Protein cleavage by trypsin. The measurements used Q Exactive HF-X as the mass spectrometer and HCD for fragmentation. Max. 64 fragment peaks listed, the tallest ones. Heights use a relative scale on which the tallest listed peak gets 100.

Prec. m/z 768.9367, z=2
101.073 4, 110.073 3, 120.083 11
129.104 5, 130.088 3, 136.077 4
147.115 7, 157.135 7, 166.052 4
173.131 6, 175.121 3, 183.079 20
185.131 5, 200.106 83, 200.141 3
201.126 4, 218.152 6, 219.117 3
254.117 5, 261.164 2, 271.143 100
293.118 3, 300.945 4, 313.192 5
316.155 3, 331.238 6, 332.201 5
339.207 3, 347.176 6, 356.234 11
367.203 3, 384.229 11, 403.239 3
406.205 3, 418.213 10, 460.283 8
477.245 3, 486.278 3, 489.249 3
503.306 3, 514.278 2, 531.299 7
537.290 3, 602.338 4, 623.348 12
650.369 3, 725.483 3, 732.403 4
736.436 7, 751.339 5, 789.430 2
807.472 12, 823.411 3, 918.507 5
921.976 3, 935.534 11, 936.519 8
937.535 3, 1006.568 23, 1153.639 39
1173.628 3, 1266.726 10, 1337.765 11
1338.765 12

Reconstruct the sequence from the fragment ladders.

In neutral form, the 2+ precursor at m/z 768.9367 has a mass of 1535.859 Da.

Reading from the C-terminal end, the y series starts at water plus a proton (19.018):
y1 147.115: +128.097 = K
y2 218.152: +71.037 = A
y3 331.238: +113.086 = L/I
y4 460.283: +129.045 = E
y5 623.348: +163.065 = Y
y6 736.436: +113.088 = L/I
y7 807.472: +71.036 = A
y8 935.534: +128.062 = Q
y9 1006.568: +71.034 = A
y10 1153.639: +147.071 = F
y11 1266.726: +113.087 = L/I
y12 1337.765: +71.039 = A
Final y -> MH+: 199.10 = possibly A + Q

Series: b; read from: N-terminus; start: a proton (1.007):
b2 200.106: +199.099 = possibly A + Q
b3 271.143: +71.037 = A
b4 384.229: +113.086 = L/I
b5 531.299: +147.070 = F
b6 602.338: +71.039 = A

Together the steps give [199.099]ALFAQALYELAK, with each open stretch written as its mass. Read L as L or I.

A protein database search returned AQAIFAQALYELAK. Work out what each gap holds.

AQ weighs 199.096, for the gap of 199.099.
Whole peptide: calculated 1535.835 Da, measured 1535.859.

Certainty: 99%
Identified fragments: 101.073: Q immonium, 120.083: F immonium, 129.104: y1-H2O, 130.088: y1-NH3, 136.077: Y immonium, 147.115: y1, 157.135: internal AI-CO, 183.079: b2-NH3, 185.131: internal AI, 200.106: b2, 200.141: y2-H2O, 201.126: y2-NH3, 218.152: y2, 219.117: internal FA, 254.117: b3-NH3, 261.164: internal IF, 271.143: b3, 293.118: internal YE, 313.192: internal QAI, 331.238: y3, 332.201: internal AIF, 347.176: internal FAQ, 356.234: a4, 367.203: b4-NH3, 384.229: b4, 403.239: internal AIFA, 406.205: internal LYE, 418.213: internal FAQA, 460.283: y4, 503.306: a5, 531.299: b5, 602.338: b6, 623.348: y5, 736.436: y6, 807.472: y7, 918.507: y8-NH3, 935.534: y8, 1006.568: y9, 1153.639: y10, 1266.726: y11, 1337.765: y12, 1338.765: y12 iso1